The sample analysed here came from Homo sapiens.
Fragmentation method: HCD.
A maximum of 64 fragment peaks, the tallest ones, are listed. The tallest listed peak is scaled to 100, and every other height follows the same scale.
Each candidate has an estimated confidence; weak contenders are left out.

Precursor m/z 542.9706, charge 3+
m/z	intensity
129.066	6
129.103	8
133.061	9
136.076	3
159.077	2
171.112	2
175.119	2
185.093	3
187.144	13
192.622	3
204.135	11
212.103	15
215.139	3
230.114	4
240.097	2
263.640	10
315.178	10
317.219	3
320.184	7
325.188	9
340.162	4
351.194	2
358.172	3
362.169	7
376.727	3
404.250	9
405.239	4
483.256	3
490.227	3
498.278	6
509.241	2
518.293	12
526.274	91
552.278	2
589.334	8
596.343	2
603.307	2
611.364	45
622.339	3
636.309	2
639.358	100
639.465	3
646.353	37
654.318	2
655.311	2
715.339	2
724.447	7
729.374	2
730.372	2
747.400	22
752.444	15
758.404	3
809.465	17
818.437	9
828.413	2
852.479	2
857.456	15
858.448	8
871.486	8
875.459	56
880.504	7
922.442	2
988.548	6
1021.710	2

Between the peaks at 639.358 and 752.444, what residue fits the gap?
The peaks are 113.086 apart, matching leucine or isoleucine (L/I) with residue mass 113.084.

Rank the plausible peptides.
RASPNLIGATGANSLGK
Confidence: 99%

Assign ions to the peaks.
129.066: internal GA, 129.103: y1-H2O, 159.077: internal AS, 171.112: internal IG, 185.093: internal SP, 204.135: y2, 212.103: internal PN, 230.114: internal GAT, 263.640: b5^2, 315.178: b3, 317.219: y3, 320.184: b6^2, 325.188: internal PNL, 376.727: b7^2, 404.250: y4, 405.239: b8^2, 498.278: a5, 518.293: y5, 526.274: b5, 589.334: y6, 611.364: a6, 622.339: b6-NH3, 639.358: b6, 646.353: y7, 724.447: a7, 730.372: y8-NH3, 747.400: y8, 752.444: b7, 809.465: b8, 818.437: y9, 857.456: y10-H2O, 875.459: y10, 880.504: b9, 988.548: y11

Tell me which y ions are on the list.
y2, y3, y4, y5, y6, y7, y8, y9, y10 and y11.

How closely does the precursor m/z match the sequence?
+3.1 ppm, based on a calculated m/z of 542.9689.

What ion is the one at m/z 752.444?
The ion b7 accounts for m/z 752.444: the first 7 residues (RASPNLI), charge 1+.

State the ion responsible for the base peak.
The ion observed at m/z 639.358 is b6. It represents the first 6 residues (RASPNL), charge 1+.